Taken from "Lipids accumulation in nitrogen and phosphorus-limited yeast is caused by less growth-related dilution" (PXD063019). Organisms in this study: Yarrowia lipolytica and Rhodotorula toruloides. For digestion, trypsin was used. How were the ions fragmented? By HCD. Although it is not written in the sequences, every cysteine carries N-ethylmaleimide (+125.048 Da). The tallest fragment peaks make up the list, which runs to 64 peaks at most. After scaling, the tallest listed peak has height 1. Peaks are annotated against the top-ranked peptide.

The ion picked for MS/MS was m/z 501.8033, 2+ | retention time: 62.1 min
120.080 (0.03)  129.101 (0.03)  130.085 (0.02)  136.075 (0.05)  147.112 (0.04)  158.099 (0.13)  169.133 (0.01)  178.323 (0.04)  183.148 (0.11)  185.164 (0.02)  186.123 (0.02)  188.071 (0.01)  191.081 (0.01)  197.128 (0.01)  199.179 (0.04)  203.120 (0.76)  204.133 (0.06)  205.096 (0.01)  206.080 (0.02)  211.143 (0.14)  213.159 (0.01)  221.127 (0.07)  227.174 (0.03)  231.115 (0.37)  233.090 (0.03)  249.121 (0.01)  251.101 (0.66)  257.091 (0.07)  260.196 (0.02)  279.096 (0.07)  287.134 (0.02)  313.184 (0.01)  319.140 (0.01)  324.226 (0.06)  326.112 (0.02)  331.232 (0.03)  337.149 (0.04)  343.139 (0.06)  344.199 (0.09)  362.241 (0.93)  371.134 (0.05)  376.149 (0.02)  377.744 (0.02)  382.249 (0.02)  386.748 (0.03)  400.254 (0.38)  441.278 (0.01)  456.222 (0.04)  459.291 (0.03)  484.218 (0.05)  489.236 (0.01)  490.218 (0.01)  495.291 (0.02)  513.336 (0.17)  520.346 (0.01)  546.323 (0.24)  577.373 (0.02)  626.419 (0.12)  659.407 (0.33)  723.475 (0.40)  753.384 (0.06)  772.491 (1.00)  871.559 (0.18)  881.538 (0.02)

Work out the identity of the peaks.
- y1 +K, 147.11
- y2 +L, 260.20
- y3 +A, 331.23
- y4 +Q, 459.29
- y5 +S, 546.32
- y6 +L, 659.41
- y7 +L, 772.49
- y7++, 386.75
- y8 +V, 871.56
- b2 +MV, 231.12
- b3 +L, 344.20
- y1-H2O, 129.10
- y1-NH3, 130.09
- y4-H2O, 441.28
- y7-H2O++, 377.74
- a2, 203.12
- internal-VL-CO, 185.16
- internal-LL-CO, 199.18
- internal-VL, 213.16
- internal-LL, 227.17
- internal-SQA, 287.13
- internal-QAL, 313.18

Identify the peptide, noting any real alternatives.
* MVLLSQALK 99%

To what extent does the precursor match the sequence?
The calculated m/z comes out at 501.8044, for an error of -2.3 ppm.

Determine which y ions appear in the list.
y1, y2, y3, y4, y5, y6, y7 and y8.

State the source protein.
protein kinase C (FGENESH: predicted gene_14.205, A0A0K3CMC6, Rhodotorula toruloides), residues 712 to 720 (other genes whose proteins hold it: 3).

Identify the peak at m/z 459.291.
Assignment for m/z 459.291: y4, i.e. the last 4 residues (QALK), charge 1+.